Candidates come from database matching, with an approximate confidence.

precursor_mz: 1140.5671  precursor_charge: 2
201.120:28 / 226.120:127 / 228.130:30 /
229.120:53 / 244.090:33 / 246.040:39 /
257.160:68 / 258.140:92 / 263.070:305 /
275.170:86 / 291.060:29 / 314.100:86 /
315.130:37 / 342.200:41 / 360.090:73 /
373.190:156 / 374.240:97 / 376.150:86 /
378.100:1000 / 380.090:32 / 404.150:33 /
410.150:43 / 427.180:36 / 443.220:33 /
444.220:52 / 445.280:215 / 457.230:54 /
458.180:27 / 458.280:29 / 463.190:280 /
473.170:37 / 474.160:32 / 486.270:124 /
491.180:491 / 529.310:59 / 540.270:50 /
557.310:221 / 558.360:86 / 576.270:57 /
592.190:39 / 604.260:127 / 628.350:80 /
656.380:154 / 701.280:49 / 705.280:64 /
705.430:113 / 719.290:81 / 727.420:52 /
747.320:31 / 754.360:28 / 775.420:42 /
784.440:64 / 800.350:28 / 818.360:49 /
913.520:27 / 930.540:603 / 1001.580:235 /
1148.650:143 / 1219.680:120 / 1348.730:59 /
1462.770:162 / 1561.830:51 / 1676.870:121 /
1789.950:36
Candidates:
- DM[Oxidation]DLIDVNEAFAPQFLAVQK | almost certain
Mods: oxidation on M2 | Precursor error: +2.3 ppm | Matched intensity: 82% | Backbone bonds with an ion: 16 of 19 | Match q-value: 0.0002 | Species: Rattus norvegicus | Residues whose order the peaks leave open: D1-M2, P13-Q14, Q19-K20
Ion assignments:
226.120	internal-PQ
229.120	internal-DL
257.160	y2-H2O+
258.140	y2-NH3+
263.070	b2+
275.170	y2+
314.100	b3-CH4SO+
315.130	internal-NEA
342.200	internal-DLI
360.090	b3-H2O+
373.190	internal-PQF
374.240	y3+
378.100	b3+
427.180	b4-CH4SO+
445.280	y4+
457.230	internal-DLID
473.170	b4-H2O+
486.270	internal-PQFL
491.180	b4+
540.270	b5-CH4SO+
557.310	internal-PQFLA
558.360	y5+
576.270	a5+
604.260	b5+
656.380	internal-PQFLAV
701.280	b6-H2O+
705.430	y6+
719.290	b6+
754.360	b7-CH4SO+
800.350	b7-H2O+
818.360	b7+
913.520	y8-NH3+
930.540	y8+
1001.580	y9+
1148.650	y10+
1219.680	y11+
1348.730	y12+
1462.770	y13+
1561.830	y14+
1676.870	y15+
1789.950	y16+

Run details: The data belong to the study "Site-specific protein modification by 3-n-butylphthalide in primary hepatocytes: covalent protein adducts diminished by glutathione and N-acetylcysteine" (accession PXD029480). Species of origin: Rattus norvegicus. Proteins were proteolysed with trypsin. Instrument = Q Exactive HF-X.